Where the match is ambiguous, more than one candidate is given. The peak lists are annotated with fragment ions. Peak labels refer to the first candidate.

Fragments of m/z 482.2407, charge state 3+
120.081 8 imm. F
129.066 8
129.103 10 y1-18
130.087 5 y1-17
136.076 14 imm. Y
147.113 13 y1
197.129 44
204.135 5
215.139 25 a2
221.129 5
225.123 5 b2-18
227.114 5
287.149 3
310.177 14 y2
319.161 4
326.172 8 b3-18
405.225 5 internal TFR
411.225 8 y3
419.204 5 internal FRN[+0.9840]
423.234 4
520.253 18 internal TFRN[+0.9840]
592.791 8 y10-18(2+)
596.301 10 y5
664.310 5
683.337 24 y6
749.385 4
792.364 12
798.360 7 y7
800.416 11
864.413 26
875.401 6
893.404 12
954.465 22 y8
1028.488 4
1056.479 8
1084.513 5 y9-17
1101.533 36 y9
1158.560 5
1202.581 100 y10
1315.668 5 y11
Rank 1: EITFRN[+0.9840]SGQTYK (confidence 98%)
Elemental formula: C63H97N17O22
Calculated mass: 1443.6994 Da
Share of listed intensity explained: 68%
Backbone bonds with an ion: 10 of 11
Order not shown by the fragments: G8-Q9

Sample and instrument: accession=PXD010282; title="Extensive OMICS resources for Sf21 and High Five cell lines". Species listed for the study: Spodoptera frugiperda and Trichoplusia ni. Sample details: strain: High Five; material: cells; extract: tryptic peptides, high pH reversed-phase prefractionated; method: MaxQuant Andromeda peak list, HCD FTMS. The proteins underwent trypsin digestion. The peak lists were processed by MaxQuant, which moves fragments of known charge to their 1+ m/z.